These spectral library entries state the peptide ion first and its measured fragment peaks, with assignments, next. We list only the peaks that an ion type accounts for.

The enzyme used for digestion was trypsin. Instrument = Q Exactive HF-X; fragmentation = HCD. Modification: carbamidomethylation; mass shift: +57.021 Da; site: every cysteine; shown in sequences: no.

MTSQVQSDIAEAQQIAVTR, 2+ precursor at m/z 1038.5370
175.1217 15 y1
216.1011 33 internal SQ
228.1371 8 internal QV
233.0988 26 b2
272.1280 12 internal AEA
276.1707 43 y2
315.1711 17 internal SQV
317.1497 10 internal TSQ
375.2402 32 y3
416.2193 17 internal TSQV
430.1825 25 b4-H2O
446.2787 60 y4
448.1920 41 b4
519.2672 15 a5
529.2520 16 b5-H2O
530.2377 9 b5-NH3
547.2628 40 b5
559.3647 20 y5
675.3264 11 b6
687.4255 23 y6
815.4861 28 y7
877.3807 14 b8
886.5239 48 y8
990.4673 9 b9
1015.5682 55 y9
1086.6051 100 y10
1199.6901 33 y11
1314.7216 37 y12
1401.7500 80 y13
1511.8020 7 y14-H2O
1512.7837 16 y14-NH3
1529.8149 73 y14
1628.8811 21 y15
Conf.: 0.99

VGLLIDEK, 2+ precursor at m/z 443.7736
129.1042 35 a2
130.0884 9 y1-NH3
143.1200 14 internal GL-CO
147.1151 28 y1
157.0995 34 b2
171.1153 11 internal GL
199.1833 24 internal LL-CO
227.1786 15 internal LL
258.1486 31 y2-H2O
270.1851 28 b3
276.1594 49 y2
284.2011 21 internal GLL
342.2066 10 internal LID
391.1879 41 y3
504.2735 53 y4
617.3596 58 y5
730.4457 27 y6
787.4673 100 y7
Conf.: 0.99

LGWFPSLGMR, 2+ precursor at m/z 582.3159
120.0826 10 F immonium
143.1203 4 a2
159.0940 68 W immonium
171.1155 6 b2
175.1216 4 y1
244.1116 11 internal GW
289.1378 5 y2-NH3
306.1645 10 y2
330.6829 11 y6++
357.1973 26 b3
363.1855 4 y3
404.2208 3 y7++
476.2727 7 y4
504.2662 4 b4
563.3024 6 y5
660.3594 100 y6
807.4297 28 y7
993.5163 4 y8
1050.5327 10 y9
Conf.: 0.99

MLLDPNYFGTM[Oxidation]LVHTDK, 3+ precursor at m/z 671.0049
104.0546 21 M immonium
120.0826 11 F immonium
129.1042 6 y1-H2O
136.0777 13 Y immonium
147.1149 6 y1
159.0785 6 internal GT
199.1834 7 internal LL-CO
212.1059 20 internal PN
217.1400 100 a2
227.1785 5 internal LL
245.1354 42 b2
327.1336 5 internal DPN
342.2094 6 internal LLD
363.1924 9 y3
375.1711 13 internal PNY
500.2530 17 y4
599.3226 5 y5
712.4048 6 y6
737.8799 8 y13-CH4SO++
738.3818 8 y13-CH4SO++ iso1
760.8760 6 y13-H2O++
761.3737 8 y13-H2O++ iso1
769.8790 33 y13++
827.3932 5 y14++
953.5216 6 y9-CH4SO
1017.5165 15 y9
1100.5928 5 y10-CH4SO
1164.5867 14 y10
1327.6458 5 y11
Conf.: 0.99

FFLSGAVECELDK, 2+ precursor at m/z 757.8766
120.0827 82 F immonium
129.1042 16 y1-H2O
130.0883 12 y1-NH3
147.1149 25 y1
201.1261 15 internal LS
228.1378 11 internal GAV
243.1365 10 internal EL
267.1528 100 a2
295.1484 80 b2
664.3030 12 y5
793.3484 21 y6
892.4225 21 y7
963.4587 9 y8
1020.4801 32 y9
1107.5137 54 y10
1220.5980 33 y11
Conf.: 0.99

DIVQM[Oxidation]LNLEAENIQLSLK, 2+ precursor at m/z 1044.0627
147.1151 43 y1
201.1262 100 a2
229.1217 84 b2
347.2326 81 y3
588.3811 58 y5
603.2871 77 b5
871.4630 59 y15-H2O++
944.5405 60 y8
1015.5835 83 y9
1144.6377 83 y10
1257.7113 75 y11
1371.7521 94 y12
1484.8329 57 y13
Conf.: 0.90